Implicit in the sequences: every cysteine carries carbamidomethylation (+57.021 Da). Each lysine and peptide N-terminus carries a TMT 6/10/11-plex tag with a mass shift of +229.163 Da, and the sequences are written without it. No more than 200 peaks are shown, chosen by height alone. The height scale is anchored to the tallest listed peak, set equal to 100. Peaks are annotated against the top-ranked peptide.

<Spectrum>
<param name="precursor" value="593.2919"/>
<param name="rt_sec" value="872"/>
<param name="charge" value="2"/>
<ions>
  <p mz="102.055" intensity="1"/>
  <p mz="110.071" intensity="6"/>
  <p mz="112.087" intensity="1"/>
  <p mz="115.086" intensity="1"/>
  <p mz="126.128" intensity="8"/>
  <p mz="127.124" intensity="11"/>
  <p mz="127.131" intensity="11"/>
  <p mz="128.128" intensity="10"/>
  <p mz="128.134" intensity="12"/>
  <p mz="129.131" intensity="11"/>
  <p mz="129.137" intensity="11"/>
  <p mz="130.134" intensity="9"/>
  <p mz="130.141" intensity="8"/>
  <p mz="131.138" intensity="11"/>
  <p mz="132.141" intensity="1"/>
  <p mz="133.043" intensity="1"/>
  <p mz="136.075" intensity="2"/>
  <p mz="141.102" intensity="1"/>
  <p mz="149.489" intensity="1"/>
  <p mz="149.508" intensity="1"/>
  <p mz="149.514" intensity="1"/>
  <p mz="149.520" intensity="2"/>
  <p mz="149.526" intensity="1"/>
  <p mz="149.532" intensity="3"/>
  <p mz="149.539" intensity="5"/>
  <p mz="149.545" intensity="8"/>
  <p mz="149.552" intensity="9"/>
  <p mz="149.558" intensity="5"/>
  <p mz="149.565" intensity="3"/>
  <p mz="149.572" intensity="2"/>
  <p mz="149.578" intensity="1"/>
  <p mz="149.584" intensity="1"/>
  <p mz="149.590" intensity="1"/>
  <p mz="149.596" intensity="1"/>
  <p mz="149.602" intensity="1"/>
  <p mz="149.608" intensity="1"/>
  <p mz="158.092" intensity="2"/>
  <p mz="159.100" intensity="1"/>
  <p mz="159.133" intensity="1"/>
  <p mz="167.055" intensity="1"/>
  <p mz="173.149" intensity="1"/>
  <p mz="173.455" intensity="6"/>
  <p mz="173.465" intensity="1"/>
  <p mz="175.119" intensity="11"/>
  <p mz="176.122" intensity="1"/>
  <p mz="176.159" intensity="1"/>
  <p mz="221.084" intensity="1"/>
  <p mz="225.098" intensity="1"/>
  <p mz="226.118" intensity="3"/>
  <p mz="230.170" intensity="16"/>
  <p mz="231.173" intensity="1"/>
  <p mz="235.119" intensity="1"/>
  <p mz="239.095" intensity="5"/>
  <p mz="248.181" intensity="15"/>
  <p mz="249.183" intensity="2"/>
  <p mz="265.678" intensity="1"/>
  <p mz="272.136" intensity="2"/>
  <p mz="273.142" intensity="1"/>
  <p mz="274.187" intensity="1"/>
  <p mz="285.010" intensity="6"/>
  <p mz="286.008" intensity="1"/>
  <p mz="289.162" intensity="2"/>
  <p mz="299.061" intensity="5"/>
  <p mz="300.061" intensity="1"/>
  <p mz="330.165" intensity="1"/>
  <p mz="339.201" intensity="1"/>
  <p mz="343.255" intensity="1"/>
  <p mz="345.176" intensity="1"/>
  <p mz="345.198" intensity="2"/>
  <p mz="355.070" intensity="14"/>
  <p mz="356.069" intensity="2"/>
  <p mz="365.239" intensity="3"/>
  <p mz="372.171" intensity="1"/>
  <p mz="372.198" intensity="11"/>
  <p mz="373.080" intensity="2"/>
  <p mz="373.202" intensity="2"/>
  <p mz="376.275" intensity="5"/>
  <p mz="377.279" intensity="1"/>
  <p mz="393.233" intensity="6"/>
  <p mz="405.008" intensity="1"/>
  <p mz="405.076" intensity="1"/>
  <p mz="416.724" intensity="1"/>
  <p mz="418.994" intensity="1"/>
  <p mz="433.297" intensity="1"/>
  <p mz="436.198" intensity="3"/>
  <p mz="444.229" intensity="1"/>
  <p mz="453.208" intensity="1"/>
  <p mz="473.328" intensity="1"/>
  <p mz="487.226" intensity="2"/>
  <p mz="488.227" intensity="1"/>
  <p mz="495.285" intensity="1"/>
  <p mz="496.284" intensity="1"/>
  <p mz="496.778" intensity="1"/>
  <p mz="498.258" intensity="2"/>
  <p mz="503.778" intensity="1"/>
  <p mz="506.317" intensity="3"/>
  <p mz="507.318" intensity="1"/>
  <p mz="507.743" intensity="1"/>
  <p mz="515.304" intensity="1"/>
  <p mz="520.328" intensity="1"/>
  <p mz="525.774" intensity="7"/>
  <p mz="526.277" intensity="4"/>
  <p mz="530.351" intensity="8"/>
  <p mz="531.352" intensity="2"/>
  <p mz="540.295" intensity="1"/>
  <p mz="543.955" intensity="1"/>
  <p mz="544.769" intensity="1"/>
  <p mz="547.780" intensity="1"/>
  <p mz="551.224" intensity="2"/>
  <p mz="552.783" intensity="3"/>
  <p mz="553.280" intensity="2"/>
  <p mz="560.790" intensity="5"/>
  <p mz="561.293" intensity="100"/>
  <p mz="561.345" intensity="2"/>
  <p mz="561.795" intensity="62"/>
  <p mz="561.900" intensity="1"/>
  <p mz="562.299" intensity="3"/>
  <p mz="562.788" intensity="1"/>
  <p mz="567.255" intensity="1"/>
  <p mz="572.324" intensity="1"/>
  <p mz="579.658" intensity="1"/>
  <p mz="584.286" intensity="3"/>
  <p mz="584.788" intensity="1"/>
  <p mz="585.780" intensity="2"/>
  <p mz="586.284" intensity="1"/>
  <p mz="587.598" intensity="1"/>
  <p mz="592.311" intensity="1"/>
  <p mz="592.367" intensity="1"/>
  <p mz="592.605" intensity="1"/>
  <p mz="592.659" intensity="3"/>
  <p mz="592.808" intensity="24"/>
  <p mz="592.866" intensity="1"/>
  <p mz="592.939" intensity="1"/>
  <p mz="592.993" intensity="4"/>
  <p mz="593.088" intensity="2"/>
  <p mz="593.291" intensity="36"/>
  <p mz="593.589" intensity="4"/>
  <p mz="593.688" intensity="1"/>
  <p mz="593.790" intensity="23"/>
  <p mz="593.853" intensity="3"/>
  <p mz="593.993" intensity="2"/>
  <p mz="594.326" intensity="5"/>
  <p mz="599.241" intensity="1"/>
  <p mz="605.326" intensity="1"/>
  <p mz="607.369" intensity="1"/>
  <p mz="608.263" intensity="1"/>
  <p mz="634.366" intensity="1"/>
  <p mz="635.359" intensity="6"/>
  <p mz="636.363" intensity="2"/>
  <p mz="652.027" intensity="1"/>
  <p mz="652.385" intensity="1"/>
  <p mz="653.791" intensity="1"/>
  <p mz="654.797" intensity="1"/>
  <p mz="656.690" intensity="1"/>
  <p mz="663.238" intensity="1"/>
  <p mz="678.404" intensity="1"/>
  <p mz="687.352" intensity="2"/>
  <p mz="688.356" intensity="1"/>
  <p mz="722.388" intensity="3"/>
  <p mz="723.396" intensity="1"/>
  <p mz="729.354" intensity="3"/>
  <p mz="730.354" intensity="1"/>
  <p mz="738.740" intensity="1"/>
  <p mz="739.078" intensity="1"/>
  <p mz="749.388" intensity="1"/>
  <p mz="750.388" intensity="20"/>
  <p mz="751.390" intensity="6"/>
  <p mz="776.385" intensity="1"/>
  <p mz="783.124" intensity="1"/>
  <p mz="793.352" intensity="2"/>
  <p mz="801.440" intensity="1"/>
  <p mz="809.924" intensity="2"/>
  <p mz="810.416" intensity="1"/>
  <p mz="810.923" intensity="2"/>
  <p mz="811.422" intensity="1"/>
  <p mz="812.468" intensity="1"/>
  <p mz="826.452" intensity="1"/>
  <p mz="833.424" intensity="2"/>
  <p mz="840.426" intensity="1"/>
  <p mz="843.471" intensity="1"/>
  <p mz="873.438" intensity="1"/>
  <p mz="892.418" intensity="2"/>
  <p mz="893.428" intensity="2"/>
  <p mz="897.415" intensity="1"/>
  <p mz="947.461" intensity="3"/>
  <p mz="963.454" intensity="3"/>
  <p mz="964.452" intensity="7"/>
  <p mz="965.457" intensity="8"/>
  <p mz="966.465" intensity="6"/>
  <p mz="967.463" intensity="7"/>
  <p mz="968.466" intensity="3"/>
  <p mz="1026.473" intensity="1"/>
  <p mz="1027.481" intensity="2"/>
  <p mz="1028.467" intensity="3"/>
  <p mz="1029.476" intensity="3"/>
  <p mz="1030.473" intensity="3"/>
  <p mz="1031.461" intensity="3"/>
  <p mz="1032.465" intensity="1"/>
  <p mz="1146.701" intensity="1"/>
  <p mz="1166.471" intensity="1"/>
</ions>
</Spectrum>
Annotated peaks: 175.119: y1 +R, 289.162: y2 +N, 436.198: y3 +M(+15.99), 551.224: y4 +D, 793.352: y6 +IE, 393.233: b1 +Y, 506.317: b2 +I, 635.359: b3 +E, 750.388: b4 +D, 897.415: b5 +M(+15.99), 158.092: y1-NH3, 272.136: y2-NH3, 372.198: y3-CH4SO, 487.226: y4-CH4SO, 663.238: y5-NH3, 729.354: y6-CH4SO, 833.424: b5-CH4SO, 947.461: b6-CH4SO, 365.239: a1, 607.369: a3, 722.388: a4, 561.293: precursor-CH4SO 2+, 584.286: precursor-H2O 2+, 593.291: precursor 2+, 102.055: imm E, 112.087: imm R-NH3, 136.075: imm Y, 230.170: intact tag, 126.128: tag reporter, 127.124: tag reporter, 127.131: tag reporter, 128.128: tag reporter, 128.134: tag reporter, 129.131: tag reporter, 129.137: tag reporter, 130.134: tag reporter, 130.141: tag reporter, 131.138: tag reporter, 132.141: tag reporter isotope, 176.122: y1 isotope, 231.173: intact tag isotope, 373.202: y3-CH4SO isotope, 488.227: y4-CH4SO isotope, 507.318: b2 isotope, 561.795: precursor-CH4SO 2+ isotope, 562.299: precursor-CH4SO 2+ 2nd isotope, 584.788: precursor-H2O 2+ isotope, 593.790: precursor 2+ isotope, 636.363: b3 isotope, 723.396: a4 isotope, 730.354: y6-CH4SO isotope, 751.390: b4 isotope
Top hit: YIEDM(+15.99)NR
ID confidence: firm, 99%
Mods: oxidation on M5; Chemical formula: C47[13C]4H81N12[15N]O17S; Precursor mass error: -0.5 ppm; Explained intensity: 57%; Cleavages seen: 6 of 6; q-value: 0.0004; Organism: Homo sapiens; Residues the ladder does not order: none

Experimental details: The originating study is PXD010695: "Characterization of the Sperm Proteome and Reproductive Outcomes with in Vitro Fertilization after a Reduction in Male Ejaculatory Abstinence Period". Sampled organism(s): Homo sapiens. Sample details: material: sperm from semen; clinical group: normal. Proteolytic enzyme: trypsin. For these measurements the instrument was Orbitrap Fusion and fragmentation was done by HCD.